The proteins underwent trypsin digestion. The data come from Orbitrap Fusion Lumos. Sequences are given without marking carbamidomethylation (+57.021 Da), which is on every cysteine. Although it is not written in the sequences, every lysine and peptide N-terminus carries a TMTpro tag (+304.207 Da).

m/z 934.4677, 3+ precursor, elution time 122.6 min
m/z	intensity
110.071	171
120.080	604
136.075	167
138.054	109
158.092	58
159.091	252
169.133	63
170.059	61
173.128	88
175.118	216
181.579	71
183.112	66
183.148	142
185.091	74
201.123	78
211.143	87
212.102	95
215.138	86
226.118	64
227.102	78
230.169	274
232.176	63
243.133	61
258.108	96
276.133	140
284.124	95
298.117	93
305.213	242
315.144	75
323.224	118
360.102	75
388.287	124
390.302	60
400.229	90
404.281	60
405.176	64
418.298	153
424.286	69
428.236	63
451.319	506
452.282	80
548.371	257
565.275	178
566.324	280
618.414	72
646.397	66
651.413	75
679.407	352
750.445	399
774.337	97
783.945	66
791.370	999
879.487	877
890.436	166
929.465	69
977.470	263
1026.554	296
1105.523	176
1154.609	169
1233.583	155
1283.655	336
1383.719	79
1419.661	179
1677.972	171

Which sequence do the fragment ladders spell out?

Precursor m/z = 934.4677, charge = 3+, neutral mass = 2800.381 Da.

y ions read from the C-terminal end; the starting point is water plus a proton (19.018):
y1 175.118: +156.100 = R
y ion 565.275: +390.157 = residues not identified by this step
y ion 791.370: +226.095 = perhaps E + P (order unknown)
y ion 890.436: +99.066 = V
y ion 977.470: +87.034 = S
y ion 1105.523: +128.053 = Q
y ion 1233.583: +128.060 = Q
y ion 1419.661: +186.078 = W
The whole peptide (MH+) lies 1381.73 above the last y ion, matching residues not identified by this step

b series from the N-terminal end, starting value H+ (1.007):
b1 452.282: +451.275 = F with the terminal +304.21
b2 566.324: +114.042 = N
b3 679.407: +113.083 = L/I
b4 750.445: +71.038 = A
b5 879.487: +129.042 = E
b6 1026.554: +147.067 = F
b7 1154.609: +128.055 = Q
b8 1283.655: +129.046 = E

Given the precursor mass, the b ion at 1283.655 and the y ion at 1419.661 break bonds that are 99.08 apart: V

That gives FNLAEFQEVWQQSV[226.095][390.157]R; these steps do not settle the rest. Mass does not tell L from I, so L stands for either.

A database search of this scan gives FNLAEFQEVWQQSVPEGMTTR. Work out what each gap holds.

226.095 Da is PE, whose residues add up to 226.095.
390.157 Da is GMTT, whose residues add up to 390.157.
The peptide's calculated mass is 2800.382 Da.

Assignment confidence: 0.99
Interpreted peaks: y(1) at 175.118, y(5) at 565.275, y(7) at 791.370, y(8) at 890.436, y(9) at 977.470, y(10) at 1105.523, y(11) at 1233.583, y(12) at 1419.661, b(1) at 452.282, b(2) at 566.324, b(3) at 679.407, b(4) at 750.445, b(5) at 879.487, b(6) at 1026.554, b(7) at 1154.609, b(8) at 1283.655, y(1)-NH3 at 158.092, y(7)-NH3 at 774.337, a(1) at 424.286, a(3) at 651.413, PE internal at 227.102, QE internal at 258.108, FQ internal at 276.133, PEG internal at 284.124, WQ internal at 315.144, EFQ internal at 405.176, imm. F at 120.080, imm. W at 159.091, intact tag at 305.213